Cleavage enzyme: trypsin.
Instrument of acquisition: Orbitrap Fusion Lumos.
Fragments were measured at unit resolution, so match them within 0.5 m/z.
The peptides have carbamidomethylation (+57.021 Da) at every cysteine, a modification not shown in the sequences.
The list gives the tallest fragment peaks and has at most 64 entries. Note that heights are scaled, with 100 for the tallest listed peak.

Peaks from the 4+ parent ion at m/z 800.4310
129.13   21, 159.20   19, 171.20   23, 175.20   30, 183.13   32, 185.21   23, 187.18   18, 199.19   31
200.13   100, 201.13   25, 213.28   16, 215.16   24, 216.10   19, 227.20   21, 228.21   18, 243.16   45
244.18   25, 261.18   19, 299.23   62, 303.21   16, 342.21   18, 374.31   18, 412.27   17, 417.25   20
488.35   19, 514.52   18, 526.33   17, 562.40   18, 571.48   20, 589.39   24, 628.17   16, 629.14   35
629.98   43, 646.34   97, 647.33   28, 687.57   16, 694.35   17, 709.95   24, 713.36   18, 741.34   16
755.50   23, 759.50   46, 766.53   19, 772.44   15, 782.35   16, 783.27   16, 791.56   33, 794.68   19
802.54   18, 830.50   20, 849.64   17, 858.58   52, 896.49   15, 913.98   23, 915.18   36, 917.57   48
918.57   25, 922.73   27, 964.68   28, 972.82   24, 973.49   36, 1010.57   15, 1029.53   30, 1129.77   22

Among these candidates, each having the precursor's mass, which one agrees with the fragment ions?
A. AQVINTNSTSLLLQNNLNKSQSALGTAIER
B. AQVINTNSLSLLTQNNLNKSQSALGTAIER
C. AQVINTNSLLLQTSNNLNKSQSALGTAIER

B.

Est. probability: 0.99
Ion assignments: y1 (175.20) | b2-NH3 (183.13) | b2 (200.13) | b3 (299.23) | b4 (412.27) | y3 (417.25) | y4 (488.35) | b5 (526.33) | y5 (589.39) | y6 (646.34) | y6 isotope (647.33) | y7 (759.50) | y22 3+ (791.56) | y8 (830.50) | y16-H2O 2+ (849.64) | y16 2+ (858.58) | y9 (917.57) | y9 isotope (918.57) | y17 2+ (922.73) | y18 2+ (973.49) | b10-H2O (1010.57) | y19 2+ (1029.53) | y21 2+ (1129.77)